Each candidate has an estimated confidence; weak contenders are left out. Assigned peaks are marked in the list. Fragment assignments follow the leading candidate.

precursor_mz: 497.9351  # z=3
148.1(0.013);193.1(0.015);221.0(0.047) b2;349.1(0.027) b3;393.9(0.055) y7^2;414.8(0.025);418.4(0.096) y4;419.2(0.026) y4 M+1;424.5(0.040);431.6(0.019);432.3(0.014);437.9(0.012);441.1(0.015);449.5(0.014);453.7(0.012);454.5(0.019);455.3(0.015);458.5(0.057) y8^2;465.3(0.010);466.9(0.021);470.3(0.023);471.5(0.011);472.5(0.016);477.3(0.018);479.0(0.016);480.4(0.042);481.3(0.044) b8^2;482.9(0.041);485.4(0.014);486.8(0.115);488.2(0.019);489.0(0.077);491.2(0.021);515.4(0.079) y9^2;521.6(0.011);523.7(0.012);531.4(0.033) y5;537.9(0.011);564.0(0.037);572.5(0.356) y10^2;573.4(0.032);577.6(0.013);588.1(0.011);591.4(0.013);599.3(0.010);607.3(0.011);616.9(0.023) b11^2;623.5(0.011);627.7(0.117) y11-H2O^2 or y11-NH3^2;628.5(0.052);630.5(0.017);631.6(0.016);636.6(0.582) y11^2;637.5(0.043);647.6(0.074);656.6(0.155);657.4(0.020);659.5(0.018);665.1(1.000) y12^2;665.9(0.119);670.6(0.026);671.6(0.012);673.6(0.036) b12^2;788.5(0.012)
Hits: {"YGQNNERVITGLK": 0.99}
PTMs: none
Molecular formula: C64H106N20O21
Theoretical neutral mass: 1490.7841 Da
Error: -0.4 ppm
Cleavages seen: 10 of 12
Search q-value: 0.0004
Protein: Small ribosomal subunit protein uS8 (rpsH, P12879)
Position in protein: 66-78
Taxon: Bacillus subtilis

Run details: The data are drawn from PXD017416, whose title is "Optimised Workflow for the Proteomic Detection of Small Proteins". The sample analysed here came from Bacillus subtilis subsp. subtilis str. 168. Experimental condition: strain: 168 trp+; material: cells (intracellular proteins); extract: Lys-C digest; method: LTQ Orbitrap Elite, CID. How were the ions fragmented? By CID. MS2 resolution: low (0.5 m/z tolerance).